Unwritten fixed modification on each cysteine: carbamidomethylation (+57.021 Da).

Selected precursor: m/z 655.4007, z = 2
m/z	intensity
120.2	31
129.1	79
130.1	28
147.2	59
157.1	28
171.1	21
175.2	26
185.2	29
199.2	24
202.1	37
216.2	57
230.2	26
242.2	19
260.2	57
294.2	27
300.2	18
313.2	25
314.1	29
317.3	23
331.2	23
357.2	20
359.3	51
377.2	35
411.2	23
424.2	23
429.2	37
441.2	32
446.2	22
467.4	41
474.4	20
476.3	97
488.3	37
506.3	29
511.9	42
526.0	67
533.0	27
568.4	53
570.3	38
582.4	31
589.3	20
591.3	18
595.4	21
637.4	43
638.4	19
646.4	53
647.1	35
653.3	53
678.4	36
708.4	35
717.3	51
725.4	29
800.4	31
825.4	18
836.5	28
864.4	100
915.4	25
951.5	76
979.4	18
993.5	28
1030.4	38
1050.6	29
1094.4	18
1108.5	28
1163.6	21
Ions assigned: 147.2: y(1) +K, 260.2: y(2) +L, 359.3: y(3) +V, 474.4: y(4) +D, 595.4: b(5), 708.4: b(6) +L, 836.5: b(7) +K, 951.5: b(8) +D, 476.3: b(8)++, 1050.6: b(9) +V, 526.0: b(9)++, 1163.6: b(10) +L, 582.4: b(10)++, 242.2: y(2)-H2O, 129.1: a(1) or y(1)-H2O, 646.4: precursor-H2O++
Best candidate: RPVQNLKDVLK [0.99]
Modified residues: none | Error: -0.7 ppm | Cleavages seen: 6 of 10 | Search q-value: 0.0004 | Measured neutral mass: 1308.787 Da

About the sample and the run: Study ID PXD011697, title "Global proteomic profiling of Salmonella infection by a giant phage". Sample organism: Salmonella phage SPN3US. The sample: material: cells; medium: M9CA medium with glucose. The digest was prepared with trypsin. Spectra were acquired on Orbitrap Fusion Lumos. The fragment scans are low resolution (about ±0.5 m/z).